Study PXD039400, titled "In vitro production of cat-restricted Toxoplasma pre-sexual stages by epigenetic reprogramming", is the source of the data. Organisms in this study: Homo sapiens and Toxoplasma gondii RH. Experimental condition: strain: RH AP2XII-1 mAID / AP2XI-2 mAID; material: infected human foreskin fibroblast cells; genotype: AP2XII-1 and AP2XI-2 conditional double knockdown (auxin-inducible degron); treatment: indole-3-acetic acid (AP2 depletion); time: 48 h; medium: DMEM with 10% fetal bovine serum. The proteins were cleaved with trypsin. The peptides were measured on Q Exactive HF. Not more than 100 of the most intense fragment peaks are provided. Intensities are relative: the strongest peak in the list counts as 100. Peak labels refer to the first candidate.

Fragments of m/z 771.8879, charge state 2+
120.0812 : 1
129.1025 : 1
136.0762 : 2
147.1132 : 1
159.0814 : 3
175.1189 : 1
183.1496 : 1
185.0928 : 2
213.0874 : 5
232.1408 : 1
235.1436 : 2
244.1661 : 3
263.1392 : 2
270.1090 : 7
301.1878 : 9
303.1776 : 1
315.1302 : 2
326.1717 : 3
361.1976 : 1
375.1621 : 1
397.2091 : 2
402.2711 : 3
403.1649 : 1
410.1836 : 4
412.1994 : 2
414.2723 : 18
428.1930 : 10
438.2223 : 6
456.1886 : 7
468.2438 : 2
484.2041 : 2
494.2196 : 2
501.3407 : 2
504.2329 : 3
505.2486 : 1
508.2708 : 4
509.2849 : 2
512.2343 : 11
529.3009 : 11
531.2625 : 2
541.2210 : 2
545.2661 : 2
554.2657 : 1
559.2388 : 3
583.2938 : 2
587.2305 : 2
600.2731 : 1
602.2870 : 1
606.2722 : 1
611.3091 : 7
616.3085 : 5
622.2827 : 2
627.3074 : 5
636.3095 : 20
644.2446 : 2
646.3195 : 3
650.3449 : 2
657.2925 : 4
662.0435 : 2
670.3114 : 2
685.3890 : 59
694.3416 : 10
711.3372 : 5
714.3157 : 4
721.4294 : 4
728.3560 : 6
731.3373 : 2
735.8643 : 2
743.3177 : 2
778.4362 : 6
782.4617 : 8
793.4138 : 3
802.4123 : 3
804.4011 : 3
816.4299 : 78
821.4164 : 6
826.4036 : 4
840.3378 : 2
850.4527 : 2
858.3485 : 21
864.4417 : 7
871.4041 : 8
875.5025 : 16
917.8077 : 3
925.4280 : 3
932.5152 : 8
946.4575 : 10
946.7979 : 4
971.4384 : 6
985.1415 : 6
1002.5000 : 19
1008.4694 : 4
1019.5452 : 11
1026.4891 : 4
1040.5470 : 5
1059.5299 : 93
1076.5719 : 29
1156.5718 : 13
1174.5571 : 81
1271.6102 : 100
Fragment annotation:
  147.11 y_1
  244.17 y_2
  301.19 y_3
  414.27 y_4
  529.30 y_5
  685.39 y_7
  816.43 y_8
  1059.53 y_10
  1174.56 y_11
  1271.61 y_12
  636.31 y_12 2+
  129.10 y_1-H2O
  627.31 y_12-H2O 2+
  185.09 internal-PD-CO
  213.09 internal-PD
  270.11 internal-PDG
  326.17 internal-IPD
  403.16 internal-MGVD
  456.19 internal-PDGW
  587.23 internal-PDGWM
Proposed sequence: TGIPDGWMGVDIGPK
Reliability: very high
PTMs: none
Mass error: +4.2 ppm
Explained intensity: 58%
Backbone bonds with an ion: 10 of 14
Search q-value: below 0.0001
Residues the ladder does not order: T1-I3, G6-W7, G9-V10